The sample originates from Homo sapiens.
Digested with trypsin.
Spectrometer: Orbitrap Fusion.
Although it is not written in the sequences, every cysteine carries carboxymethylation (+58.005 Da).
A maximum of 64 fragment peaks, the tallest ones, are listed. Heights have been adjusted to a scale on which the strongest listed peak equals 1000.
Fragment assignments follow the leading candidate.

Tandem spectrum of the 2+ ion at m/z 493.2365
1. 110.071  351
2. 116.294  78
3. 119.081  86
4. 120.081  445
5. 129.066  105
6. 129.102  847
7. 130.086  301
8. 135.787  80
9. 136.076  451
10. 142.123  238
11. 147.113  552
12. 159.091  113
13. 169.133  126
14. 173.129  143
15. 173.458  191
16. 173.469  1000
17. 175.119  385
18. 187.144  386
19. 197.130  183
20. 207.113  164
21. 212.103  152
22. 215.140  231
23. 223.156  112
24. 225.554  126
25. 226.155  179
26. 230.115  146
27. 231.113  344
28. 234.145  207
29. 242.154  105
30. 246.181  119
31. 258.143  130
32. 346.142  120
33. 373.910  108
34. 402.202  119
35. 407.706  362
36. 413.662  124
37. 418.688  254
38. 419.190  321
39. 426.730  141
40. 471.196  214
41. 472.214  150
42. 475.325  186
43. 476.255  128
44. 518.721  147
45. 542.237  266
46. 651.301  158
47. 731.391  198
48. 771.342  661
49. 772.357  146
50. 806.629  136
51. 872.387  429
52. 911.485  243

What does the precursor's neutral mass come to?
Subtract 1.00728 from the m/z and multiply the result by 2: 984.458 Da.

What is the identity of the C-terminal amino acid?
Lysine (K).

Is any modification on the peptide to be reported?
No.

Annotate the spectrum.
147.11 = y1, 471.20 = y3, 542.24 = y4, 771.34 = y6, 872.39 = y7, 215.14 = b2, 129.10 = y1-H2O, 130.09 = y1-NH3, 197.13 = b2-H2O, 187.14 = a2, 402.20 = internal TTQA, 136.08 = Imm-Y

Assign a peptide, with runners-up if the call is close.
  LTTQAYCK (confidence 95%)

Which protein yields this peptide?
ER membrane protein complex subunit 8 (EMC8, O43402), residues 6 to 13.